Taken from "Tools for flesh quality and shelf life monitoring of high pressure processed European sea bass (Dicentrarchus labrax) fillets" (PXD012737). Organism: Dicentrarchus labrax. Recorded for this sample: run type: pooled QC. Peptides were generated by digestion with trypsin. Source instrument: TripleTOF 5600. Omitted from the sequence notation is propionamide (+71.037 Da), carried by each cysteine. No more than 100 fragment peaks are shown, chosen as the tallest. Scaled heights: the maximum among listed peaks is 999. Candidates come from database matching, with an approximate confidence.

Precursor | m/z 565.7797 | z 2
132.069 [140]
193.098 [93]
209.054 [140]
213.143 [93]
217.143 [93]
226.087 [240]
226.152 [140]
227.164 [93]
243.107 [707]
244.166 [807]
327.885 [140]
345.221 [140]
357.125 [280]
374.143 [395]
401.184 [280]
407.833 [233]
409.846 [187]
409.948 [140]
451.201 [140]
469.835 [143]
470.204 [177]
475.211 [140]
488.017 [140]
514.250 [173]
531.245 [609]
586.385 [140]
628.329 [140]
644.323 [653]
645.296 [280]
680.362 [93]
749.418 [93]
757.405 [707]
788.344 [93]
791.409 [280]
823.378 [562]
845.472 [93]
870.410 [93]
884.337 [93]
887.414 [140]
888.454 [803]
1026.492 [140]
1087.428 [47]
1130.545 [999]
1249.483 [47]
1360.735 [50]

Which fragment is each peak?
244.17  y2 +PK
531.25  y5 +GDD
644.32  y6 +I
757.41  y7 +I
888.45  y8 +M
243.11  b2 +NQ
374.14  b3 +M
357.13  b3-NH3
470.20  b4-NH3
1130.55  parent

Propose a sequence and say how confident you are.
NQMIIGDDPK [99%]